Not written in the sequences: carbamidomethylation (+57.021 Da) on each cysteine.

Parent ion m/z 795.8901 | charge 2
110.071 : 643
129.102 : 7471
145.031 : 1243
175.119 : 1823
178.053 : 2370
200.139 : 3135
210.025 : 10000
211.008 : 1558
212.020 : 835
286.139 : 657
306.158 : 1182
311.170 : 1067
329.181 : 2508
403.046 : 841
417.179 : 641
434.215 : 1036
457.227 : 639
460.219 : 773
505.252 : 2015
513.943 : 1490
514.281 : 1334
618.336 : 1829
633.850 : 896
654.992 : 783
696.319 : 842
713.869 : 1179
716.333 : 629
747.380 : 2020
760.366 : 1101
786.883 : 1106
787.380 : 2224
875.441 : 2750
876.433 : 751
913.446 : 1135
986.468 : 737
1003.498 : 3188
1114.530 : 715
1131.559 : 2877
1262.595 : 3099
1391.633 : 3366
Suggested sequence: AKEMQQQELAQMR
Confidence in the match: 99%
Modifications: none
Formula: C64H111N21O22S2
Calculated monoisotopic mass: 1589.7654 Da
Explained intensity: 54%
Bond coverage: 12 of 12
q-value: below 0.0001
Order not shown by the fragments: none
Ion assignments: y1 (175.119), b2 (200.139), y2 (306.158), b3-18 (311.170), b3 (329.181), y3 (434.215), b4 (460.219), y4 (505.252), y5 (618.336), y11^2 (696.319), b6 (716.333), y6 (747.380), y12^2 (760.366), parent-18^2 (786.883), parent-17^2 (787.380), y7 (875.441), y8-17 (986.468), y8 (1003.498), y9-17 (1114.530), y9 (1131.559), y10 (1262.595), y11 (1391.633)

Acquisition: The study's record names Homo sapiens and Mus musculus. Cleaved with trypsin. Spectrometer: Q Exactive.